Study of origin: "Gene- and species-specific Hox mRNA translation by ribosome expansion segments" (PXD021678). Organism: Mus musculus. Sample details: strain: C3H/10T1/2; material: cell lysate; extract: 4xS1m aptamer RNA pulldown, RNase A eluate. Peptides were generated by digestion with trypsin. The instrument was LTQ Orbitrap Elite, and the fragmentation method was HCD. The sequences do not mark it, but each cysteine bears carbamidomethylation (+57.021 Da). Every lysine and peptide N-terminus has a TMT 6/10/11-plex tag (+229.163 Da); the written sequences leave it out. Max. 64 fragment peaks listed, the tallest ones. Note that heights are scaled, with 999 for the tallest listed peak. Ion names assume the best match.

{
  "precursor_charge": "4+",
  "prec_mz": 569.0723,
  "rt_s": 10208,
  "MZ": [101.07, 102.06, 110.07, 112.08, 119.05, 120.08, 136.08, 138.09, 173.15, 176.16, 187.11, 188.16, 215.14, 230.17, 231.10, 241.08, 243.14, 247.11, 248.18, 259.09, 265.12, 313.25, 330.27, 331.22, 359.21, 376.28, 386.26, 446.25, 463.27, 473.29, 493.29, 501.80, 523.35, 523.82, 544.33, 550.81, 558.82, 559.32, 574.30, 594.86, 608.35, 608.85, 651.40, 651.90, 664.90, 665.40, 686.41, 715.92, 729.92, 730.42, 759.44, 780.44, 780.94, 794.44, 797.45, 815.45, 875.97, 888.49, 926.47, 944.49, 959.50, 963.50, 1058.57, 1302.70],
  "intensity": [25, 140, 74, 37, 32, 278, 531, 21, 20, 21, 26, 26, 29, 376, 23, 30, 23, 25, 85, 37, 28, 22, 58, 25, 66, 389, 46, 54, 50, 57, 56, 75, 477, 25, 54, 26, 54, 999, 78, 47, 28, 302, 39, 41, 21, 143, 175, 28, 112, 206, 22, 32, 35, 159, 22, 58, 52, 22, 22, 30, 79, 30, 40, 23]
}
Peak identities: y1 = 376.28 | y2 = 523.35 | y3 = 686.41 | y4 = 815.45 | y5 = 944.49 | b1 = 359.21 | b2 = 446.25 | b3 = 574.30 | b5^2+ = 501.80 | b6^2+ = 559.32 | b7^2+ = 608.85 | b8^2+ = 665.40 | b9^2+ = 729.92 | b10^2+ = 794.44 | b11^2+ = 875.97 | y4-H2O = 797.45 | b5-NH3^2+ = 493.29 | b6-NH3^2+ = 550.81 | a1 = 331.22 | int. IE-CO = 215.14 | int. EE-CO = 231.10 | int. EE-H2O = 241.08 | int. IE = 243.14 | int. EE = 259.09 | int. KD = 473.29 | imm. Q = 101.07 | imm. E = 102.06 | imm. F = 120.08 | imm. Y = 136.08 | tag ion = 230.17
Possible sequences:
1. ESQAKDVIEEYFK - 99%
PTMs: only the fixed ones; Formula: C95[13C]12H168N19[15N]3O31; Calculated mass: 2272.2559 Da; Intensity explained: 77%; Cleavages seen: 11 of 12; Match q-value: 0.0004; Species: Mus musculus; Precursor neutral mass: 2272.260 Da